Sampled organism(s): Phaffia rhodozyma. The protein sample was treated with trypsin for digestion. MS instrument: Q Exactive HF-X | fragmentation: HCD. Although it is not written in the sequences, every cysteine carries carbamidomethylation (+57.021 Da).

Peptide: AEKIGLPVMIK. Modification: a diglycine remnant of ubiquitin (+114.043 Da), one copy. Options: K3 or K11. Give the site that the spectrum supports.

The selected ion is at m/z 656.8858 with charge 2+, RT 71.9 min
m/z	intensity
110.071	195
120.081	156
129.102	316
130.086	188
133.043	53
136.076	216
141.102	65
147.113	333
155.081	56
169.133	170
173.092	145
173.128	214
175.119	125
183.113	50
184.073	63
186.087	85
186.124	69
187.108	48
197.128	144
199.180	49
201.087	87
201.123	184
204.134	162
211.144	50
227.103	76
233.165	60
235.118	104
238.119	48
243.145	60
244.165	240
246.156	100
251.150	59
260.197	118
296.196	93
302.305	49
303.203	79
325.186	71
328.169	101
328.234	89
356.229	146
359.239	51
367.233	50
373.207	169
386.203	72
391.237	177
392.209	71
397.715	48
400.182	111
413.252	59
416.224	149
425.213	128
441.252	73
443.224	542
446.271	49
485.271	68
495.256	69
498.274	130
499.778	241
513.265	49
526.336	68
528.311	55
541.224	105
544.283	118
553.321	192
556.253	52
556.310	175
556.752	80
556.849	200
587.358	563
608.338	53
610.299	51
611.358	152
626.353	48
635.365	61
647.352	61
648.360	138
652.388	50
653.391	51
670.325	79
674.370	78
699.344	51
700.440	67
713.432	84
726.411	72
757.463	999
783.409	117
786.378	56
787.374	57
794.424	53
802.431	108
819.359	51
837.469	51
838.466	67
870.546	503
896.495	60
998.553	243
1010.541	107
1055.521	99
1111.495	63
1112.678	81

With the modification at K3, the peptide reads AEK(gg)IGLPVMIK. The ion evidence from b3 at 443.224, y5 at 587.358 and y7 at 757.463 matches a modified K3 and not a modification on K11.

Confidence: almost certain, 99%
Fragment ions: 147.11 is y1, 260.20 is y2, 391.24 is y3, 587.36 is y5, 700.44 is y6, 757.46 is y7, 870.55 is y8, 1112.68 is y9, 556.85 is y9²⁺, 201.09 is b2, 443.22 is b3, 556.31 is b4, 726.41 is b6, 129.10 is y1-H2O, 130.09 is y1-NH3, 425.21 is b3-H2O, 173.09 is a2, 528.31 is a4, 328.17 is int(PVM), 367.23 is int(GLPV), 413.25 is int(K(gg)IG), 441.25 is int(LPVM), 485.27 is int(EK(gg)I), 526.34 is int(K(gg)IGL)
Likely interfering peptide: GGAGSGGGSCYGCGQVGHLAR (3+), giving 175.12 is y1, 186.09 is b3, 246.16 is y2, 359.24 is y3, 553.32 is y5, 652.39 is y6, 837.47 is y8